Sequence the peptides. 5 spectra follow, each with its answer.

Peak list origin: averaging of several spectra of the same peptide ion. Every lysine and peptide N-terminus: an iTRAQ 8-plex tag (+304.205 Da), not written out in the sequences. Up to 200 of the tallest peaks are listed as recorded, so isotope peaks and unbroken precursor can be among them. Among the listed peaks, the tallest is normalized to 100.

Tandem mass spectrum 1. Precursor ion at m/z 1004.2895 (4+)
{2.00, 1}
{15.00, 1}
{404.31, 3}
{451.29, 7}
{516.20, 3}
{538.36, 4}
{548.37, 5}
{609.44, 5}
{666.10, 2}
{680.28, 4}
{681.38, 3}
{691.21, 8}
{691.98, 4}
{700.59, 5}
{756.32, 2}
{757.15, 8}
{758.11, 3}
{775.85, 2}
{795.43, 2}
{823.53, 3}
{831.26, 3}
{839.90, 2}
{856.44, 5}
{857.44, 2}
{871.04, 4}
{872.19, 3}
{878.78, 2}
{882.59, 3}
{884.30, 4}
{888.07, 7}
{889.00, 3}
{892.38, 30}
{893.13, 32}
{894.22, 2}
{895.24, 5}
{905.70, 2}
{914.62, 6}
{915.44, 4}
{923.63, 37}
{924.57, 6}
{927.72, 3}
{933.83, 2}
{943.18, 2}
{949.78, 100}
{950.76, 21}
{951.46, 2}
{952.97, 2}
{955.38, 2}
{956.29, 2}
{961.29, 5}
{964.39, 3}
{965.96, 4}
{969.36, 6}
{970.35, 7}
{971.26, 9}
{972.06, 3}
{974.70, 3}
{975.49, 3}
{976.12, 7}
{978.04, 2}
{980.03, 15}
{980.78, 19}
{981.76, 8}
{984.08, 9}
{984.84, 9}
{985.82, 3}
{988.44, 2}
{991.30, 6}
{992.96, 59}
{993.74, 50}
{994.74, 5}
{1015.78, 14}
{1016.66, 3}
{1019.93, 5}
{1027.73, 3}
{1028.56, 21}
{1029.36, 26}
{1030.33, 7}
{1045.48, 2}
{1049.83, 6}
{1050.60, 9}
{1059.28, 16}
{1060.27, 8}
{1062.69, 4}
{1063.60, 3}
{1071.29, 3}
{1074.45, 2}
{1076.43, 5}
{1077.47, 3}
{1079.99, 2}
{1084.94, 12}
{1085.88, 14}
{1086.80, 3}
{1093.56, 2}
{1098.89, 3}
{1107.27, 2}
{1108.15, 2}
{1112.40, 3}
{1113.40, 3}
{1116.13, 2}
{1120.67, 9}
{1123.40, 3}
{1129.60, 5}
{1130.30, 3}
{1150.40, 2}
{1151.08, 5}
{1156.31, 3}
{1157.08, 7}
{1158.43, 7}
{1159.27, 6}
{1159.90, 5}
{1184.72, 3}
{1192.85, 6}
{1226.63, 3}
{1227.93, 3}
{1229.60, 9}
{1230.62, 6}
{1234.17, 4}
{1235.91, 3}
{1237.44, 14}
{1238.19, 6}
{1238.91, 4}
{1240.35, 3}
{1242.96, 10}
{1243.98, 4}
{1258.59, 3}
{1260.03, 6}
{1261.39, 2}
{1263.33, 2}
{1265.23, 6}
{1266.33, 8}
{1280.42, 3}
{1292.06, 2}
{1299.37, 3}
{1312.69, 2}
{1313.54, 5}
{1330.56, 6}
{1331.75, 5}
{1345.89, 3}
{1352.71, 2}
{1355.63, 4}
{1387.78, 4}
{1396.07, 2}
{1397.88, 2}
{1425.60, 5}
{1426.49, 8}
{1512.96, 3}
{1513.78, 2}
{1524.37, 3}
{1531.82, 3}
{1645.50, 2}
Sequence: VLYDSFEATSLDEALASNPTTLEFDKPK (prob. 99%)
Annotation: y11^2 949.78; y12^2 992.96; b14^2 923.63; y10^2 892.38; y13^2 1028.56; y3 980.78; b17^2 1059.28; b15^2 980.03; b16^2 1015.78; y14^2 1084.94; y17^2 or y5 1242.96; y15^2 1120.67; b15-H2O^2 971.26; b8 1229.60; y3+i 981.76; y1 451.29; b8+i 1230.62; b1 404.31; b5 882.59; b4 795.43

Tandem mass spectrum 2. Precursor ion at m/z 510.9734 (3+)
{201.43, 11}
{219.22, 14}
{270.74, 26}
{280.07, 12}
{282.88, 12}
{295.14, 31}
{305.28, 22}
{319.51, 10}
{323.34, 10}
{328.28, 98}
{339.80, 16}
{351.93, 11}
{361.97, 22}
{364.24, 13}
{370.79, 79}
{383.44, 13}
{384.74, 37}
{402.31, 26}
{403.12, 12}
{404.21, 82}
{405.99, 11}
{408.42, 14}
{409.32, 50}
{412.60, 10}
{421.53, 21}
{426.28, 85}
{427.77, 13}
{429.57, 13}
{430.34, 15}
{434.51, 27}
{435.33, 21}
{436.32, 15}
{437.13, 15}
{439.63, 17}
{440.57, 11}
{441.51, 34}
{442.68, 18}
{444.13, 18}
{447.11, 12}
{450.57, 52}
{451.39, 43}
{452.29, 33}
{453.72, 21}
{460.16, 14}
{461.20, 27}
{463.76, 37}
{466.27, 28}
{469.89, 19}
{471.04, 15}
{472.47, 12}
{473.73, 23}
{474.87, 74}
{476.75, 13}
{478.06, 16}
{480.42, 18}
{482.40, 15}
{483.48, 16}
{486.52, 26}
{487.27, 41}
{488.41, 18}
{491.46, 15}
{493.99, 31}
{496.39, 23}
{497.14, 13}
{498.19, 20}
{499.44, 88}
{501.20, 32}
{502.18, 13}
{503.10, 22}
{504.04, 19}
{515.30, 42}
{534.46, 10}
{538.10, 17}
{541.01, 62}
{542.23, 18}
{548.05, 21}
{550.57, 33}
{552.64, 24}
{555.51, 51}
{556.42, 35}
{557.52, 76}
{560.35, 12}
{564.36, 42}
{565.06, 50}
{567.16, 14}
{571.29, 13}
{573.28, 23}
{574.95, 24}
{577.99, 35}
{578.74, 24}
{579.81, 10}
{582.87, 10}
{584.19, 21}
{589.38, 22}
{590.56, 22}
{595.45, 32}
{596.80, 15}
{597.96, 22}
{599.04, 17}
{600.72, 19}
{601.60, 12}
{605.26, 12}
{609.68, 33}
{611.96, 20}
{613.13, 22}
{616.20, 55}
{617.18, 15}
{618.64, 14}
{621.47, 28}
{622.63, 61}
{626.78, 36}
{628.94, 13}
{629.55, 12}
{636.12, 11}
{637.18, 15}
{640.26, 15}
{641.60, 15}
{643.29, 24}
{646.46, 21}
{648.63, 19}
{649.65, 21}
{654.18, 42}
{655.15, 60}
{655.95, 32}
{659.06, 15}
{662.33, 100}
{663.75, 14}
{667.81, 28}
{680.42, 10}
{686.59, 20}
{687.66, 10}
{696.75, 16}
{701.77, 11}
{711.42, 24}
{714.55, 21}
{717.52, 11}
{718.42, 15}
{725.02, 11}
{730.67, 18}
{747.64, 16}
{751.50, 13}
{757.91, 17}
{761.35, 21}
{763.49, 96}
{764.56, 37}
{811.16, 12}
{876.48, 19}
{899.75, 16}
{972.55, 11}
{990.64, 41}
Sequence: VHGGLTFLNLR (prob. 99%)
Annotation: y5 662.33; b4^2 328.28; y6 763.49; b1 404.21; b9^2 622.63; b4 655.15; y4 515.30; y10^2 564.36; y9 990.64; b5^2 384.74; y6+i 764.56; y3 402.31; y7 876.48

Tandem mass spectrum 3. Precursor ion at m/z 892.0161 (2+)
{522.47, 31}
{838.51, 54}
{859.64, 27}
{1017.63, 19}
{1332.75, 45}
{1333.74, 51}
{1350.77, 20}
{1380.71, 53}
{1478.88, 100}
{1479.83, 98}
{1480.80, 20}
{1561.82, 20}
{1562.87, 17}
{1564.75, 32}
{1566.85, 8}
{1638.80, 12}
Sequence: VAEYAFLYAK (prob. 90%)
Annotation: b5 838.51; b9 1332.75; y2 522.47

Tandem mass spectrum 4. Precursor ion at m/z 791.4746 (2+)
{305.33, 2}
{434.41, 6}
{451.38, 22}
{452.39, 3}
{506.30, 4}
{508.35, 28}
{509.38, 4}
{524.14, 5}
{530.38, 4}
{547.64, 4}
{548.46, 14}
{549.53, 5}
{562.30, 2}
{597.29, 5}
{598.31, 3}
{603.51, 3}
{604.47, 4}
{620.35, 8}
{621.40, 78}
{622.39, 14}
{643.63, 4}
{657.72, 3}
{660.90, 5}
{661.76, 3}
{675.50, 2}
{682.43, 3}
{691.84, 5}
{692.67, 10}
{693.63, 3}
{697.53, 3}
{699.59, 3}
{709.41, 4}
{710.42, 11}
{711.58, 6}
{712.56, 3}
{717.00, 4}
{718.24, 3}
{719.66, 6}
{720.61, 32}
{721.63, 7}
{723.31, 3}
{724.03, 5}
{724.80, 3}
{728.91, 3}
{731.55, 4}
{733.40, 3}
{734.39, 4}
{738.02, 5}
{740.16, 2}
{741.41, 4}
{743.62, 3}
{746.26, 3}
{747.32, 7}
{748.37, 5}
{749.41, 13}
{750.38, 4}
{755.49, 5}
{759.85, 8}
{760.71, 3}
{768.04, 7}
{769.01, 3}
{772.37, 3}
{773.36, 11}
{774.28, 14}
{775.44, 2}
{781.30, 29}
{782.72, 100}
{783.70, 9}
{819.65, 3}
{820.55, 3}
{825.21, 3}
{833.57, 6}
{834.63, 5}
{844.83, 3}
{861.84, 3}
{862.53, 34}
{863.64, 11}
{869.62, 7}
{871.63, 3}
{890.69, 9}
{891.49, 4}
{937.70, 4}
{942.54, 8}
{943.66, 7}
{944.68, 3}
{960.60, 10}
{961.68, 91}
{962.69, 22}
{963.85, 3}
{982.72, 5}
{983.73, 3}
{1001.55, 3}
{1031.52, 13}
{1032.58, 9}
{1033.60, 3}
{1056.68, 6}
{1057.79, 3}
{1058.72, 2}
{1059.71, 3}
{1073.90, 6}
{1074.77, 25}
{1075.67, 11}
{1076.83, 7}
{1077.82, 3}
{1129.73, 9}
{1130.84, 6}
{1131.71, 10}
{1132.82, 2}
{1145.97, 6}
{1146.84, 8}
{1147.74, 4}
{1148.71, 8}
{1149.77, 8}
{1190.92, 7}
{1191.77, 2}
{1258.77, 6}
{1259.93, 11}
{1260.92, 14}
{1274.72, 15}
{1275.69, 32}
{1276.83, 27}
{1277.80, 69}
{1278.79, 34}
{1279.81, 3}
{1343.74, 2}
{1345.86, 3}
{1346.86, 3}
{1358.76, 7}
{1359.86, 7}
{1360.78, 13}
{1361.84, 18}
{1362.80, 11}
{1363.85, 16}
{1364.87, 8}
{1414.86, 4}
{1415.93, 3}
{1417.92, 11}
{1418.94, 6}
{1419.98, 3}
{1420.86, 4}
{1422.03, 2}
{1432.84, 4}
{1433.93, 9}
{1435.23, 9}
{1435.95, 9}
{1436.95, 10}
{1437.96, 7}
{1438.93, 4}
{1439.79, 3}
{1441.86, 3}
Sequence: SNDAGIVLGK (prob. 99%)
Annotation: precursor-H2O^2 782.72; y7 961.68; b3 or y3 621.40; b6 862.53; y4 720.61; y2 508.35; b8 1074.77; y1 451.38; y7+i 962.69; b5 749.41; b8+i 1075.67; b6+i 863.64; b9 1131.71; y6 890.69; y4+i 721.63; y5 833.57; b8-H2O 1056.68; b5+i 750.38; y2+i 509.38; b2 506.30; y1+i 452.39; b8-H2O+i 1057.79; y8-NH3 1059.71; b9+i 1132.82

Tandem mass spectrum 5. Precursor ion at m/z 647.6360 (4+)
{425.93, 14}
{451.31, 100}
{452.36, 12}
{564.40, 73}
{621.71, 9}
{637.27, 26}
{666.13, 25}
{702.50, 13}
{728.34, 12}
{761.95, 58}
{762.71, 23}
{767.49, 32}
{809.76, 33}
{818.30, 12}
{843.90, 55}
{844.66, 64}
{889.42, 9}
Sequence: KLSDSAYEIALSHIK (prob. 90%)
Annotation: y1 451.31; y2 564.40; b10^2 843.90; b2^2 425.93; y1+i 452.36

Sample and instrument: Source species: Arabidopsis thaliana. Fragmentation | CID. Fragment tolerance: 0.5 m/z.